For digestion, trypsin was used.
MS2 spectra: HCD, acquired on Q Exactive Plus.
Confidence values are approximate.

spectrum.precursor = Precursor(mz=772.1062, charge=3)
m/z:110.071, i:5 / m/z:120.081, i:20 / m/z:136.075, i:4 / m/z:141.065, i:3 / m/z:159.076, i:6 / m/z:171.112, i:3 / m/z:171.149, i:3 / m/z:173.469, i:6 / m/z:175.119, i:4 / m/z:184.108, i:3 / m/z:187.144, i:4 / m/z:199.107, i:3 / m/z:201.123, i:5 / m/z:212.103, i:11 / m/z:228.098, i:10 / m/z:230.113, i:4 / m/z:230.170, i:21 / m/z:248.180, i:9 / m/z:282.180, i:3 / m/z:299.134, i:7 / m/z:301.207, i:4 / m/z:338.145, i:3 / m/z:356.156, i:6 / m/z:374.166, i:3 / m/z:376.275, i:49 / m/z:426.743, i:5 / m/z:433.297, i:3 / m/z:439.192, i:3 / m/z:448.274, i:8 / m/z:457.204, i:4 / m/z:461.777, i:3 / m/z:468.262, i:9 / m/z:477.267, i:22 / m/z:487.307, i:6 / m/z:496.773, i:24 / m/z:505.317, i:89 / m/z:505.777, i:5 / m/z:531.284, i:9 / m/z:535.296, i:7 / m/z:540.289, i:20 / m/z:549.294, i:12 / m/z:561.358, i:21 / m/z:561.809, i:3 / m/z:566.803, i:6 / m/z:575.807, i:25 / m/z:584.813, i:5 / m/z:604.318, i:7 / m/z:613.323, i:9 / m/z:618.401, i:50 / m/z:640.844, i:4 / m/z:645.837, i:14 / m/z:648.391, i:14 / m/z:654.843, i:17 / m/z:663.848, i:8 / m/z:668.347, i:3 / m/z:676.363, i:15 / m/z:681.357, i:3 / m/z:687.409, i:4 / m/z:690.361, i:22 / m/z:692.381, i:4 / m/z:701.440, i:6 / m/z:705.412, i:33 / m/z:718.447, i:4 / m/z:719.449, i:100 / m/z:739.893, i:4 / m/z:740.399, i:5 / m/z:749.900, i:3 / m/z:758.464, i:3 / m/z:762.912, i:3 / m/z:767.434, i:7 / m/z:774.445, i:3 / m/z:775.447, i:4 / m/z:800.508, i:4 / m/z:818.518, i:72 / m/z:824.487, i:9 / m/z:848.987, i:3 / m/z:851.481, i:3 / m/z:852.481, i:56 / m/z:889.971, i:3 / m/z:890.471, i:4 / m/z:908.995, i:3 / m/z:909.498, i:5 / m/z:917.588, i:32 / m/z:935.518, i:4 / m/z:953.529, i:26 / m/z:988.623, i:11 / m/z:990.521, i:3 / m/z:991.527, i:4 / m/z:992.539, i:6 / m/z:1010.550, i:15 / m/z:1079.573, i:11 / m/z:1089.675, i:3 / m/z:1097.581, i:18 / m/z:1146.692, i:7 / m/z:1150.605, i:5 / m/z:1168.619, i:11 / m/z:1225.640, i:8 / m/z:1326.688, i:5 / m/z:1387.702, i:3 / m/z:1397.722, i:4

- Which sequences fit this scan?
  [TMT6plex]-AFISGFTGSAGTAVVTLEK[TMT6plex] [99%]

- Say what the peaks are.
  120.08 immonium F, 141.07 internal TG-18, 159.08 internal TG, 171.11 internal AV, 201.12 internal IS, 212.10 internal AGT-18, 230.11 internal AGT, 230.17 tag ion, 301.21 b1, 376.28 y1, 448.27 b2, 487.31 y2-18, 505.32 y2, 561.36 b3, 618.40 y3, 648.39 b4, 701.44 y4-18, 705.41 b5, 719.45 y4, 800.51 y5-18, 818.52 y5, 824.49 a6, 852.48 b6, 917.59 y6, 935.52 b7-18, 953.53 b7, 988.62 y7, 992.54 b8-18, 1010.55 b8, 1079.57 b9-18, 1089.68 y8, 1097.58 b9, 1146.69 y9, 1150.61 b10-18, 1168.62 b10, 1225.64 b11, 1326.69 b12, 1397.72 b13

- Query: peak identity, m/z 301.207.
  m/z 301.207 is b1: the first residue (A), charge 1+.

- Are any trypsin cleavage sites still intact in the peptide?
  There are none.